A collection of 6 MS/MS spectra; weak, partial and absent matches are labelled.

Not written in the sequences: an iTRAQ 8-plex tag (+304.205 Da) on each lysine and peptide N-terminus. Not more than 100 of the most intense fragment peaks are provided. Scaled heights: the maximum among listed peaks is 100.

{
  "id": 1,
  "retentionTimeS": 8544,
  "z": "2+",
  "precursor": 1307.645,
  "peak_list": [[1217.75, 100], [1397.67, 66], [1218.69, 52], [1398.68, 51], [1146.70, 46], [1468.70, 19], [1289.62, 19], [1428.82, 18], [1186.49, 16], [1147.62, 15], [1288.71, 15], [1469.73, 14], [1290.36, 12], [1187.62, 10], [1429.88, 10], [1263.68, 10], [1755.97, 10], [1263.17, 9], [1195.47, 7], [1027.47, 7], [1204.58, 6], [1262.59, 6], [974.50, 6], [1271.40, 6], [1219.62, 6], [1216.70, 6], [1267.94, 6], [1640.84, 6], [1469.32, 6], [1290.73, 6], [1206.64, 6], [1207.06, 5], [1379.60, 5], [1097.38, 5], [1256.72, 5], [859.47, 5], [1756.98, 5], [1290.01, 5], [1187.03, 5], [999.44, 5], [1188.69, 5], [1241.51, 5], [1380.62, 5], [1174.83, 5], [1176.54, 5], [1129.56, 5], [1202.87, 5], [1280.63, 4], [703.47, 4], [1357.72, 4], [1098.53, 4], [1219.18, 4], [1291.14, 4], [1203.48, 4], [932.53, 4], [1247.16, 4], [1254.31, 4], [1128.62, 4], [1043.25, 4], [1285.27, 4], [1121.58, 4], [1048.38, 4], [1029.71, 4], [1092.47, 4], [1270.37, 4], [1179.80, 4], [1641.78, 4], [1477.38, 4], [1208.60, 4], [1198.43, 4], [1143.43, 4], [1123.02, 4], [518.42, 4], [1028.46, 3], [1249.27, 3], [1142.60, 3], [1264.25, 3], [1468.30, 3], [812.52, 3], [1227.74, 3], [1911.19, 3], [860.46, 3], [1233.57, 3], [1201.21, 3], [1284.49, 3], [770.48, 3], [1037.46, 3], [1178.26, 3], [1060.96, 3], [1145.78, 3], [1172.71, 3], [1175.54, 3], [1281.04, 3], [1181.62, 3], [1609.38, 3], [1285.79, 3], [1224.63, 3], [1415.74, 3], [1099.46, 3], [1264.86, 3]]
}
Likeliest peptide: AEVVTQDVAPNPDDPEDFPALA, 90%
Annotation: 1217.75 [b9] | 1397.67 [y13] | 1218.69 [b9 isotope] | 1398.68 [y13 isotope] | 1146.70 [b8] | 1468.70 [y14] | 1428.82 [b11] | 1186.49 [y11] | 1147.62 [b8 isotope] | 1429.88 [b11 isotope] | 1755.97 [b14] | 974.50 [y9] | 1640.84 [b13] | 1379.60 [y13-H2O] | 859.47 [y8] | 1756.98 [b14 isotope] | 1129.56 [b8-NH3] | 703.47 [b4] | 932.53 [b6] | 1128.62 [b8-H2O] | 1641.78 [b13 isotope] | 518.42 [y5] | 860.46 [y8 isotope]

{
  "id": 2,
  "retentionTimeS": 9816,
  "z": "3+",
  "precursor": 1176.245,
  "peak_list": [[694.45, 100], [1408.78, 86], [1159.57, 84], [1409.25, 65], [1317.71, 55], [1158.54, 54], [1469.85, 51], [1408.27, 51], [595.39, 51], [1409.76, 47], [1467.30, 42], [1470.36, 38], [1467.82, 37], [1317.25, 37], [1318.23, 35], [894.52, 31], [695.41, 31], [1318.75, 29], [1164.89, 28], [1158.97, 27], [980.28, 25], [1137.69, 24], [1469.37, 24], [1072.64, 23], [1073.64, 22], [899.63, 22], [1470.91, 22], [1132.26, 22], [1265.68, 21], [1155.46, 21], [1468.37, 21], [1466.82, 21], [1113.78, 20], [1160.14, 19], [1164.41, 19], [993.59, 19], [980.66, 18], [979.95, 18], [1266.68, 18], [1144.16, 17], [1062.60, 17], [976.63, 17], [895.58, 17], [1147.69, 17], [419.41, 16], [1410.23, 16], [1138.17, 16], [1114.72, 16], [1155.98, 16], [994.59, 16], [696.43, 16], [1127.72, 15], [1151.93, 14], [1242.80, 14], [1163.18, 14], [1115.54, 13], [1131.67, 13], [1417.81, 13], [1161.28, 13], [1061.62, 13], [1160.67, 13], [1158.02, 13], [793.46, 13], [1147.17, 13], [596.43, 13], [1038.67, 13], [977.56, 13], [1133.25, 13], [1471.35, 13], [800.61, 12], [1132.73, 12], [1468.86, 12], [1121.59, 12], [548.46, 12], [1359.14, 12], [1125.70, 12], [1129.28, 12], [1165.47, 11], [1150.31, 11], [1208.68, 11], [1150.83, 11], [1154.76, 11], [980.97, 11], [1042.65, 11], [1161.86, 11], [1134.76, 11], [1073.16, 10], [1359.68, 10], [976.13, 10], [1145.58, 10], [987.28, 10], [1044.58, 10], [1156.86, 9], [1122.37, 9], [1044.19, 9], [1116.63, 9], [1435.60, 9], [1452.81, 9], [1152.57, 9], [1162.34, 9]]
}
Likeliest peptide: NPNAVVTLENWQFEEWGSQVTVVSSDMR, 90%
Annotation: 694.45 [y6] | 1408.27 [b22-H2O^2+] | 595.39 [y5] | 1317.25 [b20^2+] | 894.52 [y8] | 695.41 [y6 isotope] | 899.63 [b6] | 1265.68 [y12] | 1466.82 [b23^2+] | 1113.78 [b8] | 993.59 [y9] | 1266.68 [y12 isotope] | 976.63 [y9-NH3] | 895.58 [y8 isotope] | 419.41 [b1] | 1114.72 [b8 isotope] | 1242.80 [b9] | 1131.67 [b16^2+] | 793.46 [y7] | 596.43 [y5 isotope] | 1038.67 [b15^2+] | 977.56 [y9-NH3 isotope] | 800.61 [b5] | 1121.59 [y10] | 1208.68 [y11]

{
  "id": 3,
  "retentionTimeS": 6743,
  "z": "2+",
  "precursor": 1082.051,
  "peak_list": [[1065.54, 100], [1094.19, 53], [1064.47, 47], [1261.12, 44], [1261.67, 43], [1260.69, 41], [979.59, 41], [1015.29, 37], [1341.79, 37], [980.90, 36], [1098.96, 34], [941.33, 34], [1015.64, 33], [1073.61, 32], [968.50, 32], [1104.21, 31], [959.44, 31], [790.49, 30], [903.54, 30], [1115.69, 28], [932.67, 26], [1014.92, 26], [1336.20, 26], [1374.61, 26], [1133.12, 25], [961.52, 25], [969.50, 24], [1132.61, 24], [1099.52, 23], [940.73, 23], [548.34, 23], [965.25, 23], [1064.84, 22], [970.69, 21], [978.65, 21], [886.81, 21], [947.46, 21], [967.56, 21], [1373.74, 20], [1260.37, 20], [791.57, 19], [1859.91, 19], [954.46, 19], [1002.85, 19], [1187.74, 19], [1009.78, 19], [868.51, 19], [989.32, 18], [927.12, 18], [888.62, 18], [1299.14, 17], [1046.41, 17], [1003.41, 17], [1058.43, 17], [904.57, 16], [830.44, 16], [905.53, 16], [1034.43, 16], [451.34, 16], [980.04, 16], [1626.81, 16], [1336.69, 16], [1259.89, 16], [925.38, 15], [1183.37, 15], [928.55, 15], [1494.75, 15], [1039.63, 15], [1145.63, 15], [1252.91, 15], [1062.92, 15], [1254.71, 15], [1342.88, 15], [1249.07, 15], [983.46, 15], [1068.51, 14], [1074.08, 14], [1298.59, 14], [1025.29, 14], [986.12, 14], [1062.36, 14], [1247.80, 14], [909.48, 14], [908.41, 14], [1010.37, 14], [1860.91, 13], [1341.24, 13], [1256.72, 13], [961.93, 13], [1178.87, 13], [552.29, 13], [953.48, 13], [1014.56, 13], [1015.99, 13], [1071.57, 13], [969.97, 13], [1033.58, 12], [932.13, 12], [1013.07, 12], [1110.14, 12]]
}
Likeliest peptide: EQLDNQLDAYMSK, 90%
Annotation: 1260.69 [b8] | 790.49 [b4] | 903.54 [y5] | 1373.74 [y9] | 791.57 [b4 isotope] | 451.34 [y1] | 1259.89 [y8] | 1494.75 [b10] | 1145.63 [b7] | 1014.56 [b6-H2O]

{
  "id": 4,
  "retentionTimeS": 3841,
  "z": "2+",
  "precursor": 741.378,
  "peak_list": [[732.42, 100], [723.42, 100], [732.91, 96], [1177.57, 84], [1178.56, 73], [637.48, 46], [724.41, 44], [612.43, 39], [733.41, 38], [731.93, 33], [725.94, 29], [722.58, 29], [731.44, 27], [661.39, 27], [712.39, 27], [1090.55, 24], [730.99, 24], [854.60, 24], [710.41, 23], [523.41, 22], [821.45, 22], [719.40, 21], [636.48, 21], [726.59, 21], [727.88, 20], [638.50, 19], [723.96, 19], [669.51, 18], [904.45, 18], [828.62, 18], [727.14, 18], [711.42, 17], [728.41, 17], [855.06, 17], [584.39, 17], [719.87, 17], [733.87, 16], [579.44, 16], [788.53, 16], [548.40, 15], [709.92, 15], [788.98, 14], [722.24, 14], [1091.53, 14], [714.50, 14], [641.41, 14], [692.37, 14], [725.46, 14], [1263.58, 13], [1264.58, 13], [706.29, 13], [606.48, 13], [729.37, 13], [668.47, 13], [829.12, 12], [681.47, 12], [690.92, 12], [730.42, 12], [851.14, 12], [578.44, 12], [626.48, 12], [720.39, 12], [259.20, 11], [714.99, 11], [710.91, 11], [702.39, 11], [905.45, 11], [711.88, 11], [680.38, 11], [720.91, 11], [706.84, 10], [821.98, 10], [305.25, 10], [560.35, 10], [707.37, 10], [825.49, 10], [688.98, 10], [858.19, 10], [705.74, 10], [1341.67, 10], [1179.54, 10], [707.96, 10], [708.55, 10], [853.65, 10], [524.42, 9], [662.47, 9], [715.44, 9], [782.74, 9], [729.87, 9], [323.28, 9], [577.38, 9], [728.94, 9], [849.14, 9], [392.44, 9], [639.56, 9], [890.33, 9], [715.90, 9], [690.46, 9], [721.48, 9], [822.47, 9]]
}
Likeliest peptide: SWNETFHTR, 90%
Annotation: 732.42 [prec-H2O^2+] | 661.39 [y5] | 1090.55 [y8] | 821.45 [b4] | 904.45 [y7 or b5-H2O] | 1091.53 [y8 isotope] | 692.37 [b3] | 578.44 [b2] | 259.20 [y2-NH3] | 560.35 [y4 or b2-H2O] | 662.47 [y5 isotope] | 392.44 [b1]

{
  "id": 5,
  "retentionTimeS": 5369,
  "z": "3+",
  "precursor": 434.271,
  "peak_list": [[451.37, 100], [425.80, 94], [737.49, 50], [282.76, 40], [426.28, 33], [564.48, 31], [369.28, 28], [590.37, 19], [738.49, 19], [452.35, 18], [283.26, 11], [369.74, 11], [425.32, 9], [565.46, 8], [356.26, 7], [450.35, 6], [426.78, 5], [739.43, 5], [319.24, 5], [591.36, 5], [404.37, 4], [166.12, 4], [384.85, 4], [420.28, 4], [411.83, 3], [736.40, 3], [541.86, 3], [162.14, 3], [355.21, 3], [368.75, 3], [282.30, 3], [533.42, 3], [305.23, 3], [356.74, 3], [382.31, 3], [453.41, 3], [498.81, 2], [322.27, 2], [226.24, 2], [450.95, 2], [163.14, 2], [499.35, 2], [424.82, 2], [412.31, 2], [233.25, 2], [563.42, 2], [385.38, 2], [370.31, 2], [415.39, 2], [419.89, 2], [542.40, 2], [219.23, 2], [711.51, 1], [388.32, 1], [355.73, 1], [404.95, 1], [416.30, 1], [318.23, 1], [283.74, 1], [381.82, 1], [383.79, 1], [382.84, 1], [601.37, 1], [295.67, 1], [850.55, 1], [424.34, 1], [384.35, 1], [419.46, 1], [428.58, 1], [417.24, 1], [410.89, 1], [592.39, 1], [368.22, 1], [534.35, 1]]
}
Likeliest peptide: GGGGGFLK, 55%
Annotation: 451.37 [y1] | 425.80 [b7^2+] | 737.49 [b6] | 282.76 [y2^2+] | 564.48 [y2] | 369.28 [b6^2+] | 590.37 [b5] | 738.49 [b6 isotope] | 452.35 [y1 isotope] | 565.46 [y2 isotope] | 591.36 [b5 isotope] | 384.85 [y4^2+] | 533.42 [b4] | 534.35 [b4 isotope]

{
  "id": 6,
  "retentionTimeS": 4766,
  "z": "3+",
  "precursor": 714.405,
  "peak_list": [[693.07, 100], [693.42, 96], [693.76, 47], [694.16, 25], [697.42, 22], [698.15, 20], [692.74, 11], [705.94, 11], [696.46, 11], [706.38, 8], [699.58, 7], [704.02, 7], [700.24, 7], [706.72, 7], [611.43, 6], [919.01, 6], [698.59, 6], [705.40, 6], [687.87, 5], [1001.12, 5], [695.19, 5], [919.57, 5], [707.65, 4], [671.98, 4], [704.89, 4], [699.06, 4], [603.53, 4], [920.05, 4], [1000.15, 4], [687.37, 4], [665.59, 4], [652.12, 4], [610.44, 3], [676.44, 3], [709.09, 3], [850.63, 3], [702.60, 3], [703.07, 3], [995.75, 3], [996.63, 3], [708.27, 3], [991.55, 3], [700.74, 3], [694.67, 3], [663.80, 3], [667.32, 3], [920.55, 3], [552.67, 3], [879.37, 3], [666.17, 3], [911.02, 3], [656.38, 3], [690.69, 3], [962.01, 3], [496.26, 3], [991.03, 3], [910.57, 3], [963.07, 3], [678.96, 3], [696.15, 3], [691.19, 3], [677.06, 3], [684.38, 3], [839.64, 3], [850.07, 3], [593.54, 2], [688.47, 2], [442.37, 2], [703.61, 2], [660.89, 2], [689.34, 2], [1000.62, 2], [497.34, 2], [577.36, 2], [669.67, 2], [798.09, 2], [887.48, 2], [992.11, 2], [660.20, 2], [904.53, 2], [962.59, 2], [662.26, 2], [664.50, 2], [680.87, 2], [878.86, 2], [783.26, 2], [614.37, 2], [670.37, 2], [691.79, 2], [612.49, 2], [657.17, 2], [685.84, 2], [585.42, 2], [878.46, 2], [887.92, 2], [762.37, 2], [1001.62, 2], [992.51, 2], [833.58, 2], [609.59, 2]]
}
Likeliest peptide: no confident match

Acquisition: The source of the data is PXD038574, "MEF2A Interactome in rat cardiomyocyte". The specimen is from Rattus norvegicus. Experimental condition: strain: Sprague Dawley; material: primary neonatal cardiomyocytes; treatment: anti-Flag immunoprecipitation; medium: DMEM/F12 with 10% fetal bovine serum; mixed conditions: 3 Flag-MEF2A transfected and 3 non-transfected control IPs. The proteins underwent trypsin digestion. The spectra come from Orbitrap Fusion, and fragmentation was by CID. Fragment tolerance: 0.5 m/z.